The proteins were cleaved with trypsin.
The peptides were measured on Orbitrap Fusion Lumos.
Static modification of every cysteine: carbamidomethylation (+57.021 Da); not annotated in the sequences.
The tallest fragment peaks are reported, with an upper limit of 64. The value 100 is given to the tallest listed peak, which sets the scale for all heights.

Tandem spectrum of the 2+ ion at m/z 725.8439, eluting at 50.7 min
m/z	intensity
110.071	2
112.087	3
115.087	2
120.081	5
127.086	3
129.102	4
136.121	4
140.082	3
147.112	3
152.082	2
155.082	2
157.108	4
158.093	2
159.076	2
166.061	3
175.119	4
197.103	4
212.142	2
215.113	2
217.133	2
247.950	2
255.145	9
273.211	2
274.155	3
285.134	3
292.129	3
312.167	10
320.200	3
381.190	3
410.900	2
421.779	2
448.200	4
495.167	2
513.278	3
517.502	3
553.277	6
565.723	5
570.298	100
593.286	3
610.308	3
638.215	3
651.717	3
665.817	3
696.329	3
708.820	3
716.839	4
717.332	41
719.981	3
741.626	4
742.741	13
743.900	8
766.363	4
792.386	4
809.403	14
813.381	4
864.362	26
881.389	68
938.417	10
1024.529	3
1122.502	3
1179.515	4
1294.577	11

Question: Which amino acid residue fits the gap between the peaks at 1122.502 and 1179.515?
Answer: The peaks are 57.013 apart, matching glycine (G) with residue mass 57.021.

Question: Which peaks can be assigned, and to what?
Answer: imm. R-NH3 112.087 | imm. F 120.081 | GP-CO internal 127.086 | GP internal 155.082 | y1-H2O 157.108 | y1-NH3 158.093 | y1 175.119 | b2-NH3 197.103 | y2-NH3 255.145 | YGA internal 292.129 | y3-NH3 312.167 | y5 513.278 | y6-NH3 553.277 | y6 570.298 | precursor-H2O²⁺ 716.839 | precursor-NH3²⁺ 717.332 | b7 766.363 | y9 813.381 | b8-NH3 864.362 | b8 881.389 | b9 938.417 | b11 1122.502 | b12 1179.515 | y13 1294.577

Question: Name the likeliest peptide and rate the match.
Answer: RGFNYGAN(deam)GPSGPR (confidence 0.99)